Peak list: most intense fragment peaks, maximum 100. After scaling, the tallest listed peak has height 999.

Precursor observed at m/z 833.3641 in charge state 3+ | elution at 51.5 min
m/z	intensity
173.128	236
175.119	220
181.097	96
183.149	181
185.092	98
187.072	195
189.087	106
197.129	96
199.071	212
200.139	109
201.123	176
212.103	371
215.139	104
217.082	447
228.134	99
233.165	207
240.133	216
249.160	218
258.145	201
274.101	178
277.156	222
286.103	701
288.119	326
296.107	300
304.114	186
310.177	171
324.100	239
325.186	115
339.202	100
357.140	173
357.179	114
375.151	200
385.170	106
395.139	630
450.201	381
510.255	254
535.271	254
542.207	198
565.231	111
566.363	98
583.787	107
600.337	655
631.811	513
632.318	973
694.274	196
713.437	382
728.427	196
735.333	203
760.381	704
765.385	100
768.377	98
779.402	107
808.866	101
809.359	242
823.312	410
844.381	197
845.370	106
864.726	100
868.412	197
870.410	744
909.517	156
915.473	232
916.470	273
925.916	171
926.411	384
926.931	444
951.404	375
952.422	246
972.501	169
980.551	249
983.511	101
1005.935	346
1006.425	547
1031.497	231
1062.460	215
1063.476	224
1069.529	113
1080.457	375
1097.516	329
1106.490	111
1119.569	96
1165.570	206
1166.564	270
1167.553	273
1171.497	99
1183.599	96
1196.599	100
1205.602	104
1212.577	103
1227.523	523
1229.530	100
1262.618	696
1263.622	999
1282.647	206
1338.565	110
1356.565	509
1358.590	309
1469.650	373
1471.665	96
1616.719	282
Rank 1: TGESLC[Carbamidomethyl]YAFIEFEKEEDC[Carbamidomethyl]E[Methyl]K
ID confidence: 70%
Other possibilities: TGESLC[Carbamidomethyl]YAFIEFEKEED[Methyl]C[Carbamidomethyl]EK [15%]; TGESLC[Carbamidomethyl]YAFIEFEKEEDC[Carbamidomethyl]EK[Methyl] [5%]
From protein: Peptidyl-prolyl cis-trans isomerase-like 4 (PPIL4, Q8WUA2) | Residues: 277-296 | Protein's organism: Homo sapiens | Measured neutral mass: 2497.070 Da
What each peak is, taking the likeliest candidate:
  288.119 b3
  357.140 b4-H2O
  375.151 b4
  395.139 int(C[Carbamidomethyl]YA)
  450.201 y3
  542.207 int(C[Carbamidomethyl]YAF)
  565.231 y4
  694.274 y5
  735.333 y11 2+
  808.866 y12 2+
  823.312 y6
  844.381 y13 2+
  925.916 y14 2+
  951.404 y7
  1005.935 y15 2+
  1062.460 y16 2+
  1080.457 y8
  1227.523 y9
  1338.565 y10-H2O
  1356.565 y10
  1469.650 y11
  1616.719 y12

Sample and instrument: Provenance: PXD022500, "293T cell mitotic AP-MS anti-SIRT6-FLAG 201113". Source species: Homo sapiens. Paclitaxel-arrested 293T cells lysed, anti-FLAG immunoprecipitation, SDS-PAGE, in-gel tryptic digestion; nano-LC C18 120 min gradient, Q Exactive HF-X DDA, ion trap CID MS/MS; Sequest HT/Proteome Discoverer and SAINT scoring. Experimental condition: strain: HEK293T; material: cells; treatment: paclitaxel (mitotic arrest); time: mitosis; medium: DMEM with 10% fetal bovine serum; extract: anti-FLAG immunoprecipitation, in-gel digest. Digested with trypsin. The data were collected using HCD fragmentation.